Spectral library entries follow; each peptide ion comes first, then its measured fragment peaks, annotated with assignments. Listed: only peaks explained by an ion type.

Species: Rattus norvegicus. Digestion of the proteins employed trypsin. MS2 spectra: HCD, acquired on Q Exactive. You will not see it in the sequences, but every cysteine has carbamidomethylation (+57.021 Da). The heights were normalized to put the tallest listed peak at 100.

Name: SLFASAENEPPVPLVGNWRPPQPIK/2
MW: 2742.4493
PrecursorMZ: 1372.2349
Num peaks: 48
201.123 4 b2
244.093 3 internal EN
294.181 12 internal PPV
323.169 3 internal PPQ
348.192 9 b3
357.250 11 y3
419.230 6 b4
488.251 8 b5-H2O
504.317 5 internal PPVPL
506.267 4 b5
559.287 9 b6-H2O
577.297 5 b6
603.384 9 internal PPVPLV
679.414 30 y6
688.331 6 b7-H2O
706.340 8 b7
751.437 4 y13++
802.367 5 b8-H2O
803.360 3 b8-NH3
820.383 6 b8
835.516 11 y7
889.513 4 y16-NH3++
898.022 65 y16++
931.414 11 b9-H2O
932.403 10 b9-NH3
949.426 44 b9
1019.568 4 y18++
1021.594 8 y8
1119.608 4 y20++
1135.641 5 y9
1192.657 34 y10
1198.644 3 y22++
1225.576 4 b12-NH3
1242.601 10 b12
1272.177 3 y23++
1291.727 12 y11
1363.231 5 parent-H2O++
1363.724 15 parent-NH3++
1484.840 6 y13-NH3
1501.865 84 y13
1697.983 16 y15
1778.013 6 y16-NH3
1795.046 100 y16
1924.085 8 y17
2038.117 8 y18
2065.061 13 b19
2167.176 4 y19
2387.233 4 b22
Conf.: almost certain, 99%